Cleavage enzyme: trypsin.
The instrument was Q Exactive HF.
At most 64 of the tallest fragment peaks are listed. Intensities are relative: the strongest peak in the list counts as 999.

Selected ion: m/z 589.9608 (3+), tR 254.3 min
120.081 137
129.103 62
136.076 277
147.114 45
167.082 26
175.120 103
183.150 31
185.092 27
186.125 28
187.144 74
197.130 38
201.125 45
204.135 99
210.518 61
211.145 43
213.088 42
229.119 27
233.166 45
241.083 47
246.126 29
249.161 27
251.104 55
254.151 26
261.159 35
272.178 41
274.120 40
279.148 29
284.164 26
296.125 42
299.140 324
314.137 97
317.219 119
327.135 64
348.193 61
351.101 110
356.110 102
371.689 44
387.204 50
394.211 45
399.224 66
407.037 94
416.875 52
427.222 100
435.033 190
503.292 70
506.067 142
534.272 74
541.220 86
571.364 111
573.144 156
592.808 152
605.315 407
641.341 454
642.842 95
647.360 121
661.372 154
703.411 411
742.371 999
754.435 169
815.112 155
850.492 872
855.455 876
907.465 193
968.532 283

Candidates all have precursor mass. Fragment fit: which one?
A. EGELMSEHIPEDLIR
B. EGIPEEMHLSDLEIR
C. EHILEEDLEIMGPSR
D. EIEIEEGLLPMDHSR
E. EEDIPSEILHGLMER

Final answer: E, EEDIPSEILHGLMER. Count the b and y ions that match: 1 for A, 1 for B, 1 for C, 1 for D and 8 for E.

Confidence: very strong, 99%
Peak labels: 175.120 y1, 605.315 y5, 742.371 y6, 371.689 y6++, 855.455 y7, 968.532 y8, 592.808 y10++, 641.341 y11++, 241.083 b2-H2O, 356.110 b3-H2O, 296.125 int(PSE-H2O), 314.137 int(PSE), 427.222 int(IPSE)